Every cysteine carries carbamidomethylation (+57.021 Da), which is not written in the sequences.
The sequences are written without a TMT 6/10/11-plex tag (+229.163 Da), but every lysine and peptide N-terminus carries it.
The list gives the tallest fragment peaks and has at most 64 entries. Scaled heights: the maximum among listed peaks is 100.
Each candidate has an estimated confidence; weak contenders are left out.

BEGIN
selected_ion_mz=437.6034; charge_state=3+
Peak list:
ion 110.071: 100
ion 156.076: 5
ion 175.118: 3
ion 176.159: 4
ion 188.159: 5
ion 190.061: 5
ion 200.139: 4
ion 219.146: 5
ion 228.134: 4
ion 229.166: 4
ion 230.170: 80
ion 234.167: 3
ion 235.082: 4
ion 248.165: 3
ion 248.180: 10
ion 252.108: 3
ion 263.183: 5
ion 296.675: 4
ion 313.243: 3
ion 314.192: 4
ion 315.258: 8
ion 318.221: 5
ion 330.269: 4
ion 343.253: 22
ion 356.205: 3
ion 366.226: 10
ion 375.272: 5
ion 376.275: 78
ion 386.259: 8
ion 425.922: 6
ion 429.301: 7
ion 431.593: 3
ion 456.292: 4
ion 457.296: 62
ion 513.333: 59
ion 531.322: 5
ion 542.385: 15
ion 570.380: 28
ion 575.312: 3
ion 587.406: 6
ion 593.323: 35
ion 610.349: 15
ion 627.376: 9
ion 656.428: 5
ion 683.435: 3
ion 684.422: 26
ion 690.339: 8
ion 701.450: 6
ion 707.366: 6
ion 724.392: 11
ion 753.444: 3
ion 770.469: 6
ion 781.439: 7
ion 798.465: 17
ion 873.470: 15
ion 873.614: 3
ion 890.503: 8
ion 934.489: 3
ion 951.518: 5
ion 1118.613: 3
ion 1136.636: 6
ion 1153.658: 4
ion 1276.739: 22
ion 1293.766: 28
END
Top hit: LNLNNHK
Est. probability: 99%
Modifications: only the fixed ones
Calculated mass: 1309.7872 Da
Precursor mass error: +0.9 ppm
Matched intensity: 67%
Cleavages seen: 6 of 6
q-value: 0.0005
From protein: Tropomodulin (NEMVEDRAFT_v1g102755, A7S397)
Taxon: Nematostella vectensis
Explained peaks: 376.275 (y1) | 513.333 (y2) | 627.376 (y3) | 314.192 (y3²⁺) | 343.253 (b1) | 457.296 (b2) | 570.380 (b3) | 684.422 (b4) | 798.465 (b5) | 610.349 (y3-NH3) | 724.392 (y4-NH3) | 951.518 (y6-NH3) | 781.439 (b5-NH3) | 315.258 (a1) | 429.301 (a2) | 542.385 (a3) | 656.428 (a4) | 770.469 (a5) | 200.139 (internal-NL-CO) | 228.134 (internal-NL) | 252.108 (internal-NH) | 110.071 (Imm-H) | 230.170 (cleaved tag)

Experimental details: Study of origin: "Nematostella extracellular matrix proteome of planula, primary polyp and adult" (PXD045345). The biological source of the sample is Nematostella vectensis. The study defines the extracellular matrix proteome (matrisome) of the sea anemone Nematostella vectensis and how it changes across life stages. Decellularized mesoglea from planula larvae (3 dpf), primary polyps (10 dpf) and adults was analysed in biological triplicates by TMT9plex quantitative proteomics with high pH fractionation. Recorded for this sample: material: decellularized mesoglea (extracellular matrix). Protein cleavage by trypsin. Instrument of acquisition: Q Exactive.